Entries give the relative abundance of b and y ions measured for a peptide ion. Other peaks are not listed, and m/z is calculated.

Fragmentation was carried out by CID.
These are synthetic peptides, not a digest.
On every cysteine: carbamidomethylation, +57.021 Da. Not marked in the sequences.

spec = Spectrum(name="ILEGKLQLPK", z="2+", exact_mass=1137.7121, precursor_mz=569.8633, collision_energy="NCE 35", ions=[(227.175, 0.244, "b2"), (244.166, 0.306, "y2"), (271.171, 0.001, "b5²⁺"), (327.713, 0.004, "b6²⁺"), (356.218, 0.070, "b3"), (357.250, 0.133, "y3"), (363.747, 0.013, "y6²⁺"), (391.742, 0.014, "b7²⁺"), (392.258, 0.083, "y7²⁺"), (413.239, 0.021, "b4"), (448.284, 0.800, "b8²⁺"), (456.779, 0.602, "y8²⁺"), (485.308, 0.101, "y4"), (496.811, 0.030, "b9²⁺"), (513.321, 0.828, "y9²⁺"), (541.334, 0.135, "b5"), (598.392, 0.292, "y5"), (654.419, 0.094, "b6"), (726.487, 0.079, "y6"), (782.477, 0.152, "b7"), (783.509, 0.712, "y7"), (895.561, 0.651, "b8"), (912.551, 1.000, "y8"), (992.614, 0.020, "b9"), (1025.635, 0.039, "y9")])

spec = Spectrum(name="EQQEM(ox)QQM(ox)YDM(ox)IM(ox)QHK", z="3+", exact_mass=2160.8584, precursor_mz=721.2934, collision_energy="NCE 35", ions=[(258.108, 0.073, "b2"), (280.136, 0.004, "y4²⁺"), (284.172, 0.009, "y2"), (386.167, 0.007, "b3"), (410.196, 0.045, "y6²⁺"), (412.230, 0.027, "y3"), (467.710, 0.121, "y7²⁺"), (515.210, 0.022, "b4"), (549.241, 0.232, "y8²⁺"), (559.266, 0.071, "y4"), (622.759, 0.221, "y9²⁺"), (662.245, 0.023, "b5"), (672.350, 0.030, "y5"), (686.788, 0.443, "y10²⁺"), (750.818, 0.515, "y11²⁺"), (790.304, 0.008, "b6"), (819.385, 0.023, "y6"), (824.335, 0.966, "y12²⁺"), (888.857, 1.000, "y13²⁺"), (918.362, 0.006, "b7"), (934.412, 0.039, "y7"), (952.886, 0.465, "y14²⁺"), (1008.384, 0.030, "b15²⁺"), (1065.398, 0.006, "b8"), (1097.475, 0.015, "y8"), (1228.461, 0.014, "b9"), (1244.511, 0.006, "y9")])

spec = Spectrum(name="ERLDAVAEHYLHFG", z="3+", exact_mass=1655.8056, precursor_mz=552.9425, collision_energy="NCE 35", ions=[(200.121, 0.003, "b3²⁺"), (223.108, 0.153, "y2"), (286.151, 0.013, "b2"), (293.153, 0.004, "b5²⁺"), (342.687, 0.011, "b6²⁺"), (360.167, 0.057, "y3"), (378.206, 0.017, "b7²⁺"), (387.190, 0.166, "y6²⁺"), (399.235, 0.009, "b3"), (442.727, 0.044, "b8²⁺"), (451.711, 0.040, "y7²⁺"), (473.251, 0.075, "y4"), (487.230, 0.107, "y8²⁺"), (511.257, 0.220, "b9²⁺"), (514.262, 0.296, "b4"), (536.764, 0.011, "y9²⁺"), (572.283, 0.069, "y10²⁺"), (585.299, 0.065, "b5"), (592.788, 0.232, "b10²⁺"), (629.796, 0.012, "y11²⁺"), (636.314, 0.141, "y5"), (649.330, 0.453, "b11²⁺"), (684.367, 0.111, "b6"), (686.338, 0.088, "y12²⁺"), (717.860, 1.000, "b12²⁺"), (755.405, 0.104, "b7"), (764.389, 0.002, "y13²⁺"), (773.373, 0.095, "y6"), (791.394, 0.006, "b13²⁺"), (884.447, 0.155, "b8"), (902.416, 0.029, "y7"), (973.453, 0.030, "y8"), (1021.506, 0.040, "b9"), (1072.521, 0.001, "y9"), (1184.569, 0.009, "b10"), (1297.654, 0.033, "b11")])

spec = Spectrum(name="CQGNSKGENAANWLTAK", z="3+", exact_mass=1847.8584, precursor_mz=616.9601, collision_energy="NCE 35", ions=[(218.150, 0.052, "y2"), (289.096, 0.169, "b2"), (319.198, 0.116, "y3"), (338.148, 0.022, "b6²⁺"), (346.118, 0.048, "b3"), (366.658, 0.021, "b7²⁺"), (402.224, 0.043, "y7²⁺"), (431.180, 0.090, "b8²⁺"), (432.282, 0.145, "y4"), (437.743, 0.036, "y8²⁺"), (460.161, 0.097, "b4"), (488.201, 0.124, "b9²⁺"), (494.764, 0.067, "y9²⁺"), (523.720, 0.195, "b10²⁺"), (547.193, 0.072, "b5"), (559.238, 0.151, "b11²⁺"), (559.285, 0.151, "y10²⁺"), (618.361, 0.005, "y5"), (651.844, 0.048, "y12²⁺"), (675.288, 0.048, "b6"), (695.360, 0.142, "y13²⁺"), (709.299, 0.071, "b13²⁺"), (732.309, 0.450, "b7"), (732.404, 0.450, "y6"), (752.381, 0.153, "y14²⁺"), (765.841, 0.161, "b14²⁺"), (780.892, 1.000, "y15²⁺"), (803.441, 0.524, "y7"), (816.365, 0.089, "b15²⁺"), (844.921, 0.072, "y16²⁺"), (851.884, 0.047, "b16²⁺"), (861.352, 0.117, "b8"), (874.478, 0.146, "y8"), (975.395, 0.139, "b9"), (988.521, 0.105, "y9"), (1046.432, 0.046, "b10"), (1117.469, 0.010, "b11"), (1117.564, 0.010, "y10"), (1174.585, 0.044, "y11"), (1231.512, 0.007, "b12"), (1417.591, 0.001, "b13")])

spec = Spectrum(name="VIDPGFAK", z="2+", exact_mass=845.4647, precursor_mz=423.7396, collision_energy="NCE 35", ions=[(147.113, 0.004, "y1"), (211.624, 0.001, "y4²⁺"), (213.160, 0.374, "b2"), (218.150, 0.005, "y2"), (260.150, 0.002, "y5²⁺"), (317.663, 0.009, "y6²⁺"), (328.187, 0.187, "b3"), (365.218, 0.002, "y3"), (374.205, 0.012, "y7²⁺"), (422.240, 0.001, "y4"), (425.239, 0.001, "b4"), (482.261, 0.001, "b5"), (519.293, 0.388, "y5"), (629.329, 0.007, "b6"), (634.320, 1.000, "y6"), (700.366, 0.007, "b7"), (747.404, 0.072, "y7")])

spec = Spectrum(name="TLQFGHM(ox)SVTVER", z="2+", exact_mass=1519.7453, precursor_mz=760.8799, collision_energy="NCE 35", ions=[(215.139, 0.024, "b2"), (304.162, 0.127, "y2"), (343.198, 0.127, "b3"), (403.230, 0.153, "y3"), (416.195, 0.015, "b7²⁺"), (419.210, 0.025, "y7²⁺"), (459.711, 0.009, "b8²⁺"), (487.740, 0.279, "y8²⁺"), (490.266, 0.139, "b4"), (504.278, 0.627, "y4"), (509.245, 0.025, "b9²⁺"), (516.251, 0.069, "y9²⁺"), (547.287, 0.071, "b5"), (559.769, 0.012, "b10²⁺"), (589.785, 0.516, "y10²⁺"), (603.346, 0.190, "y5"), (609.303, 0.015, "b11²⁺"), (653.814, 0.555, "y11²⁺"), (684.346, 0.367, "b6"), (690.378, 0.625, "y6"), (710.356, 0.266, "y12²⁺"), (831.382, 0.234, "b7"), (837.413, 0.536, "y7"), (918.414, 0.072, "b8"), (974.472, 0.490, "y8"), (1017.482, 0.270, "b9"), (1031.494, 1.000, "y9"), (1118.530, 0.077, "b10"), (1178.562, 0.784, "y10"), (1217.598, 0.136, "b11"), (1306.621, 0.122, "y11"), (1346.641, 0.277, "b12"), (1419.705, 0.001, "y12")])

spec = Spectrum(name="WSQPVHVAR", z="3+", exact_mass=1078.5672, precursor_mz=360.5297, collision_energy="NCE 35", ions=[(173.116, 0.004, "y3²⁺"), (175.119, 0.017, "y1"), (241.645, 0.220, "y4²⁺"), (246.156, 0.103, "y2"), (274.119, 0.156, "b2"), (291.180, 0.074, "y5²⁺"), (339.706, 1.000, "y6²⁺"), (368.182, 0.043, "b6²⁺"), (402.177, 0.018, "b3"), (403.735, 0.247, "y7²⁺"), (417.716, 0.015, "b7²⁺"), (447.251, 0.946, "y8²⁺"), (453.235, 0.014, "b8²⁺"), (482.283, 0.285, "y4"), (499.230, 0.008, "b4"), (581.352, 0.060, "y5"), (598.298, 0.006, "b5"), (678.405, 0.158, "y6"), (735.357, 0.001, "b6")])

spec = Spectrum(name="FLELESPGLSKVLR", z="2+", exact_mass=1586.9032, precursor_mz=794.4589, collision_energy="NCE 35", ions=[(261.160, 0.083, "b2"), (288.203, 0.017, "y2"), (386.756, 0.004, "y7²⁺"), (387.271, 0.037, "y3"), (390.202, 0.155, "b3"), (435.282, 0.064, "y8²⁺"), (478.798, 0.106, "y9²⁺"), (503.286, 0.063, "b4"), (515.366, 0.044, "y4"), (543.319, 0.035, "y10²⁺"), (599.861, 0.117, "y11²⁺"), (602.398, 0.139, "y5"), (632.329, 0.052, "b5"), (650.861, 0.003, "b12²⁺"), (664.383, 0.296, "y12²⁺"), (707.403, 0.002, "b13²⁺"), (715.482, 0.037, "y6"), (719.361, 0.056, "b6"), (720.925, 0.065, "y13²⁺"), (772.504, 0.109, "y7"), (816.414, 0.005, "b7"), (869.557, 1.000, "y8"), (873.435, 0.011, "b8"), (956.589, 0.846, "y9"), (986.519, 0.026, "b9"), (1073.551, 0.009, "b10"), (1085.631, 0.407, "y10"), (1198.715, 0.137, "y11"), (1201.646, 0.010, "b11"), (1300.715, 0.022, "b12"), (1327.758, 0.079, "y12"), (1413.799, 0.037, "b13"), (1440.842, 0.001, "y13")])

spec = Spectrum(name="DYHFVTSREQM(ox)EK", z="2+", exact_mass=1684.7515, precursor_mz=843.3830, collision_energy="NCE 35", ions=[(276.155, 0.009, "y2"), (416.156, 0.265, "b3"), (423.191, 0.031, "y3"), (551.249, 0.032, "y4"), (563.225, 0.212, "b4"), (568.262, 0.004, "b9²⁺"), (632.291, 0.073, "b10²⁺"), (635.808, 0.056, "y10²⁺"), (662.293, 0.239, "b5"), (680.292, 0.040, "y5"), (704.338, 0.362, "y11²⁺"), (705.809, 0.116, "b11²⁺"), (763.341, 0.063, "b6"), (770.330, 0.477, "b12²⁺"), (785.870, 1.000, "y12²⁺"), (836.393, 0.042, "y6"), (850.373, 0.013, "b7"), (923.425, 0.092, "y7"), (1006.474, 0.114, "b8"), (1024.473, 0.289, "y8"), (1123.541, 0.189, "y9"), (1135.517, 0.170, "b9"), (1263.575, 0.111, "b10"), (1270.610, 0.190, "y10"), (1410.611, 0.033, "b11"), (1539.653, 0.014, "b12")])